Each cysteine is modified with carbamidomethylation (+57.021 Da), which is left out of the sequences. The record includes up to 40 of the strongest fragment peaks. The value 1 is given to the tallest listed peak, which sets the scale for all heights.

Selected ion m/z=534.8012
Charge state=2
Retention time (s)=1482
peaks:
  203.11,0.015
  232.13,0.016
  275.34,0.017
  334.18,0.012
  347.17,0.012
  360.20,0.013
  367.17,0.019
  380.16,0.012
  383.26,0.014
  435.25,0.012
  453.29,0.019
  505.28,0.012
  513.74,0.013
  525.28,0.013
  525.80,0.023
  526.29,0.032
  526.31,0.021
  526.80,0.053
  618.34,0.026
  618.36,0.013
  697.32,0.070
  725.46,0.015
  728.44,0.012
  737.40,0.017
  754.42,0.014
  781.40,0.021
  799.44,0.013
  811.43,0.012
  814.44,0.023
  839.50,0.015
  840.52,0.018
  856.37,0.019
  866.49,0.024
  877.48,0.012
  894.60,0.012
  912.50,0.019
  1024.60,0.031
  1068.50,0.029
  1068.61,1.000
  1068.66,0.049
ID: RVFTNYIR [90%]
Elemental formula: C49H77N15O12; Mass error: +0.2 ppm; Explained intensity: 7%; Bond coverage: 3 of 7
Labelled peaks:
mz,ion
526.29,parent-NH3++
618.34,b5
525.80,parent-H2O++
781.40,b6
912.50,y7

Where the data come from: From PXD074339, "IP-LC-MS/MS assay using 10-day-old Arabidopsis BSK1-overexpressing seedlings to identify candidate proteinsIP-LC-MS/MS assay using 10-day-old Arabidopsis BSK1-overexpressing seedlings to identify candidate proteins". The sample analysed here came from Arabidopsis thaliana. Experimental condition: material: seedlings; time: 10 days; extract: anti-GFP immunoprecipitation. The digest was prepared with trypsin. For these measurements the instrument was timsTOF Pro and fragmentation was done by CID.